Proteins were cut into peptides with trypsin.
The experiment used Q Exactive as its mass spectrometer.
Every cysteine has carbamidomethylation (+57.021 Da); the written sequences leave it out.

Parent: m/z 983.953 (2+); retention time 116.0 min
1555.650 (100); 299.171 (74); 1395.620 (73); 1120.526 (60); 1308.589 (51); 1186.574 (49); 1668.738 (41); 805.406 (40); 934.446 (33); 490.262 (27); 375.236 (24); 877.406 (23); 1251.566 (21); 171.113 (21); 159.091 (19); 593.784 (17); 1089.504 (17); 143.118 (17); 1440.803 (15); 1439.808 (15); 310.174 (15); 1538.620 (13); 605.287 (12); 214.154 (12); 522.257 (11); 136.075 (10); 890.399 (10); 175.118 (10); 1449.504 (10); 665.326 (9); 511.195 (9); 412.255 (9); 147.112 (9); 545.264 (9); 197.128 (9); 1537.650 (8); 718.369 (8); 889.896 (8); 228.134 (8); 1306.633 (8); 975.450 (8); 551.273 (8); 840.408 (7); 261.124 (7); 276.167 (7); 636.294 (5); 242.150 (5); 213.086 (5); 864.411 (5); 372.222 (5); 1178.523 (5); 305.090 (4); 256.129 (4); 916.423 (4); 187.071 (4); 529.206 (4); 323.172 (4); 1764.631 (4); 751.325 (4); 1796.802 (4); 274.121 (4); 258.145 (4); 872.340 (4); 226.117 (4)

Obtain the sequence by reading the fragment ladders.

The precursor at m/z 983.953 with charge 2+ has a neutral mass of 1965.891 Da.

y ions in order from the C-terminus, measured from water plus a proton (19.018):
y1 175.118: +156.100 = R
y2 276.167: +101.049 = T
y3 375.236: +99.069 = V
y4 490.262: +115.026 = D
y5 605.287: +115.025 = D
y6 718.369: +113.082 = L/I
y7 805.406: +87.037 = S
y8 934.446: +129.040 = E
y9 1120.526: +186.080 = W
y10 1251.566: +131.040 = M
y11 1308.589: +57.023 = G
y12 1395.620: +87.031 = S
y13 1555.650: +160.030 = C(+57.02)
y14 1668.738: +113.088 = L/I
y15 1796.802: +128.064 = Q
Gap between the last y ion and the whole peptide (MH+): 170.10 = a gap (could be A + V, or G + L/I, in either order)

b-ion series, N-terminus onward, starting at 1.007 (a proton):
b2 171.113: +170.106 = a gap (could be A + V, or G + L/I, in either order)
b3 299.171: +128.058 = Q
b4 412.255: +113.084 = L/I

That gives [170.106]QLCSGMWESLDDVTR; these steps do not settle the rest. Each L may be isoleucine.

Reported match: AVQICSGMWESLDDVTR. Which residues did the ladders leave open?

Gap 170.106 -> AV (170.106)
Calculated mass 1965.892 Da; observed 1965.891 Da.

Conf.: 99%
Peaks accounted for: {"a2": 143.118, "W immonium": 159.091, "b2": 171.113, "y1": 175.118, "int. QI-CO": 214.154, "int. VQ": 228.134, "int. QI": 242.150, "int. IC": 274.121, "y2": 276.167, "b3": 299.171, "int. CSG": 305.090, "y3": 375.236, "b4": 412.255, "y4": 490.262, "y5": 605.287, "y6": 718.369, "y7": 805.406, "y15-H2O++": 889.896, "y15-H2O++ M+1": 890.399, "y8": 934.446, "y9": 1120.526, "y10": 1251.566, "y11": 1308.589, "y12": 1395.620, "y13-H2O": 1537.650, "y13-NH3": 1538.620, "y13": 1555.650, "y14": 1668.738, "y15": 1796.802}